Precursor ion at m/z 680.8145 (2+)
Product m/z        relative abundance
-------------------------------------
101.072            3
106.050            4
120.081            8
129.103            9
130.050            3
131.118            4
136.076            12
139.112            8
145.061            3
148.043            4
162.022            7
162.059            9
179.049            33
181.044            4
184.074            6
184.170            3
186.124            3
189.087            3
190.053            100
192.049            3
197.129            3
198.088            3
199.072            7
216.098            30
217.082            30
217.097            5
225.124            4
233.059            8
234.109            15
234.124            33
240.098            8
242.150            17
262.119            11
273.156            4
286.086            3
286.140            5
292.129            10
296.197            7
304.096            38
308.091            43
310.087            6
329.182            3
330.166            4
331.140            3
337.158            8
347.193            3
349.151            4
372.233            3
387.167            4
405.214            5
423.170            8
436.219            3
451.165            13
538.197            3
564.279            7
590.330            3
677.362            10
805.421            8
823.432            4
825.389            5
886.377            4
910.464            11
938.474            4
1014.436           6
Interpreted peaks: y1 +S at 106.050, y2 +Q at 234.109, y3 +L at 347.193, y7 at 823.432, y8 +S at 910.464, b1 +[+42.0106]-M[+15.9949] at 190.053, b2 +N at 304.096, b3 +F at 451.165, b4 +S at 538.197, b7 +GKY at 886.377, b8 +Q at 1014.436, y2-H2O at 216.098, y2-NH3 at 217.082, y3-H2O at 329.182, y3-NH3 at 330.166, y7-H2O at 805.421, b2-CH4SO at 240.098, b2-H2O at 286.086, b3-CH4SO at 387.167, a1 at 162.059, a3 at 423.170, internal SG at 145.061, internal GK at 186.124, internal NF-CO at 234.124, internal QL at 242.150, internal NF at 262.119, internal SGK at 273.156, internal YQ at 292.129, internal NFS-H2O at 331.140, internal NFS at 349.151, internal YQL at 405.214, internal SGKY at 436.219, immonium Q at 101.072, immonium F at 120.081, immonium Y at 136.076
Sequences that fit:
- [+42.0106]-M[+15.9949]NFSGKYQLQS, 0.99
Mods: acetylation on the N-terminus and oxidation on M1
Elemental formula: C59H89N15O20S
Calculated mass: 1359.6129 Da
Share of listed intensity explained: 66%
From protein: Fatty acid-binding protein, liver (Fabp1, P12710)
Position in protein: 1-11
Organism: Mus musculus
Precursor neutral mass: 1359.614 Da
Stretches of unproven order: G5-Y7

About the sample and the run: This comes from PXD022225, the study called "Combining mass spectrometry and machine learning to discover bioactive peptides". The biological material was derived from Mus musculus. The peptides were measured without protease digestion. The peptide ions were fragmented by HCD.